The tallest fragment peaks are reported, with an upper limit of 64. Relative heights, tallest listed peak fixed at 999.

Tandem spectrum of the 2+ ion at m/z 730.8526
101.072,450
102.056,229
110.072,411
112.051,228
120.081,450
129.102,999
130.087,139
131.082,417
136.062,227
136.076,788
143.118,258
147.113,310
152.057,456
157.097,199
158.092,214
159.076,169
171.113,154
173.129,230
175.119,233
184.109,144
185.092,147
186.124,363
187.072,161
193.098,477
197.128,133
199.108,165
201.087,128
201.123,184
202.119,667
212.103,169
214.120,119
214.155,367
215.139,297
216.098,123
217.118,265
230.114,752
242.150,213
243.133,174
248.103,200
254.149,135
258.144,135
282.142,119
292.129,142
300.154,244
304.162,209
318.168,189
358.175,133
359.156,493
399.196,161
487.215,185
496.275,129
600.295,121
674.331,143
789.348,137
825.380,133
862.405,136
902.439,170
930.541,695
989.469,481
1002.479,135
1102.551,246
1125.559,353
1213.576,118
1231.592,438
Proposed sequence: [Carbamidomethyl]-TAELSLDQFHDK (0.80)
Observed mass: 1459.691 Da
Peak annotations: 129.102: y_1-H2O+, 230.114: b_2+, 202.119: a_2+, 359.156: b_3+, 989.469: y_8+, 101.072: imm. Q, 120.081: imm. F, 1231.592: y_10+, 131.082: a_1+, 110.072: imm. H, 147.113: y_1+, 1102.551: y_9+, 102.056: imm. E, 902.439: y_7+, 159.076: b_1+, 212.103: b_2-H2O+, 399.196: y_3+, 674.331: y_5+, 130.087: y_1-NH3+, 789.348: y_6+, 600.295: b_10++, 1213.576: y_10-H2O+

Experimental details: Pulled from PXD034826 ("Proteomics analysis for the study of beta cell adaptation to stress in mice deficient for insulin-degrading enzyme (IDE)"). Taxonomy: Mus musculus. Peptides were generated by digestion with trypsin. Data acquired on timsTOF. The software merged each recognised isotope cluster into one peak at charge 1.